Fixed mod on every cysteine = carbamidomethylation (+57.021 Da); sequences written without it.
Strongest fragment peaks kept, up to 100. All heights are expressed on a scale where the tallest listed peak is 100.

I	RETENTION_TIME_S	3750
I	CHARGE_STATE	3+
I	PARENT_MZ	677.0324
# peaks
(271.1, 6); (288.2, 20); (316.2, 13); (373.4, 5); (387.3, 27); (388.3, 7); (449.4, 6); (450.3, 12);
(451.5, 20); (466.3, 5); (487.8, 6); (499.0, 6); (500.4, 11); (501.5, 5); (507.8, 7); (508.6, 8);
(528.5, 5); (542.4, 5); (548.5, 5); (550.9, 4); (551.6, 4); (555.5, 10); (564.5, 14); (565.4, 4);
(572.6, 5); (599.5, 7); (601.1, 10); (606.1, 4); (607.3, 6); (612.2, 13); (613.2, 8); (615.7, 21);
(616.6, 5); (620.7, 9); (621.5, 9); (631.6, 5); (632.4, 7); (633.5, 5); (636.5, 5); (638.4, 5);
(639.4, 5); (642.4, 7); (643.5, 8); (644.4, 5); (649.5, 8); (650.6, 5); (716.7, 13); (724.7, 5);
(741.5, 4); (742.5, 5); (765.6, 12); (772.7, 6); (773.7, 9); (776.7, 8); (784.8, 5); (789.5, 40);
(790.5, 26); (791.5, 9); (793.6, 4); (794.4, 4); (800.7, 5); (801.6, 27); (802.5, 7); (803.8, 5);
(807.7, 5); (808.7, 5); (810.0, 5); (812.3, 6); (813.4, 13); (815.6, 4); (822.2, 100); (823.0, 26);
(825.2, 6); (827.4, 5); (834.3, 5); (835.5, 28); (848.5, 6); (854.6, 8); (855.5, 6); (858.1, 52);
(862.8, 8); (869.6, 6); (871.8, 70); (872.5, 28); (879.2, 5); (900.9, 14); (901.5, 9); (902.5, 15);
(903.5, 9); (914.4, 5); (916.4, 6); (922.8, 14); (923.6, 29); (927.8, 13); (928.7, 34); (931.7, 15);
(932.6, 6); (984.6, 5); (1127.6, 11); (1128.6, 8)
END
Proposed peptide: ALMAPGKEESLLECLVIR - 0.99
PTMs: only the fixed ones; Elemental formula: C88H153N23O27S2; Monoisotopic mass: 2028.0748 Da; Cleavages seen: 7 of 17; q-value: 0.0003; From protein: Uncharacterized protein (TCDM_09798, V5BDQ3); Protein's organism: Trypanosoma cruzi; Observed mass: 2028.075 Da
Annotated peaks:
* 288.2 = y2 or a3
* 316.2 = b3
* 387.3 = y3 or b4
* 500.4 = y4
* 507.8 = b10²⁺
* 555.5 = b11-H2O²⁺
* 564.5 = b11²⁺
* 620.7 = b12²⁺
* 642.4 = y5-H2O
* 765.6 = b14²⁺
* 773.7 = y13²⁺
* 789.5 = y6
* 790.5 = y6 M+1
* 822.2 = y14²⁺ or b15²⁺
* 871.8 = b16²⁺
* 902.5 = y7
* 903.5 = y7 M+1
* 1127.6 = b11
* 1128.6 = b11 M+1

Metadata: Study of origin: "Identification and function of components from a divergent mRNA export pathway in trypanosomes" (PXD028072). The sample derives from Trypanosoma cruzi Dm28c. Recorded for this sample: strain: Dm28c; treatment: pull-down bait TcSub2. For digestion, trypsin was used. Instrument | LTQ Orbitrap XL ETD. Low-resolution MS/MS; allow 0.5 m/z on fragment masses.